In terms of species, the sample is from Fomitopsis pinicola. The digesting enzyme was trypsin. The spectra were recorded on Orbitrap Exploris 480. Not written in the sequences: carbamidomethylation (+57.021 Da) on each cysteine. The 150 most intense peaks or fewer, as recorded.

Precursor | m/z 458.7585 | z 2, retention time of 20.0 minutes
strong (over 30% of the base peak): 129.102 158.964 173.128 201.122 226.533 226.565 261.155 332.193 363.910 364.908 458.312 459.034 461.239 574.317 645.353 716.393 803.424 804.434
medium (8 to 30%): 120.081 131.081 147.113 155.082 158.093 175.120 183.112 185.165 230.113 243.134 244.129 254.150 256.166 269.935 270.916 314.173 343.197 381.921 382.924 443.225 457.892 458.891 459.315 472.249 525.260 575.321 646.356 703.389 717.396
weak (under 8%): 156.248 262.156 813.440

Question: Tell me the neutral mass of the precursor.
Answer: 915.502 Da. Working: subtract the proton mass 1.00728 from the m/z, then multiply by 2.

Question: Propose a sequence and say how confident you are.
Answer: ISAALEANK
Match confidence: 99%

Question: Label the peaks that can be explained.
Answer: y8 803.424, a2 173.128, y1-H2O 129.102, y7 716.393, y3 332.193, b2 201.122, y5 574.317, y8 iso1 804.434, y4 461.239, y2 261.155, y6 645.353, b2-H2O 183.112, b3-H2O 254.150, int SAA 230.113, y7 iso1 717.396, y1 147.113, y6-H2O++ 314.173, y2-NH3 244.129, y6 iso1 646.356, y5 iso1 575.321, int LE 243.134, y4-H2O 443.225, int AAL 256.166, b4 343.197, y2 iso1 262.156

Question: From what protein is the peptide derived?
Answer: 5-methyltetrahydropteroyltriglutamate--homocysteine S-methyltransferase (FOMPIDRAFT_1022298, S8EFF6, Fomitopsis schrenkii), residues 377 to 385.

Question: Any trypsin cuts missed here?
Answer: No, none.

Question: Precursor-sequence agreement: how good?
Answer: The deviation from the calculated m/z of 458.7585 is -0.1 ppm.